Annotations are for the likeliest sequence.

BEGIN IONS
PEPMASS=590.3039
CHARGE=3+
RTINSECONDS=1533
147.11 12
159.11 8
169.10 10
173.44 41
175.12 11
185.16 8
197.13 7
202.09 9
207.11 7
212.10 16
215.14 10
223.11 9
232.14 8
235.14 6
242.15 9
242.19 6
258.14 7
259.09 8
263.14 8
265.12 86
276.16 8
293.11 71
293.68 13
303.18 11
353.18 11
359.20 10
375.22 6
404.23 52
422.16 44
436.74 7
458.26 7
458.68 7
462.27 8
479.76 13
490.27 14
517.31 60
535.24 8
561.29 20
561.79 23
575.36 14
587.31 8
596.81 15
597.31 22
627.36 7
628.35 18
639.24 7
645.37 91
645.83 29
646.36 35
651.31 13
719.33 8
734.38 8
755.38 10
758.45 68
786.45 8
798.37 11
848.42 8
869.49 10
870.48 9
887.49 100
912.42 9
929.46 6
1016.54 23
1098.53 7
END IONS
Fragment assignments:
147.11  y1
276.16  y2
375.22  y3
651.31  y5
798.37  y6
912.42  y7
242.19  b2
575.36  b5
786.45  b7
258.14  y2-H2O
458.26  y4-CH4SO
587.31  y5-CH4SO
734.38  y6-CH4SO
848.42  y7-CH4SO
758.45  a7
Top hit: IKVYAPNANFEM[Oxidation]VEK
Reliability: good, 90%
Also possible: none in contention
Precursor error: +1.9 ppm; Bonds covered: 9 of 14; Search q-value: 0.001; Protein match: GTP diphosphokinase (relA, Q183H8); Protein positions: 13-27; Protein's organism: Clostridioides difficile

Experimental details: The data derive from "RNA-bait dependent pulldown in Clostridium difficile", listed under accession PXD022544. Material from Clostridioides difficile 630 was analysed. Conditions of this sample: strain: 630; material: cell lysate; extract: RNA-bait pull-down eluate (streptavidin beads). Proteolysis: trypsin. The peptide ions were fragmented by HCD; the mass spectrometer was Orbitrap Fusion.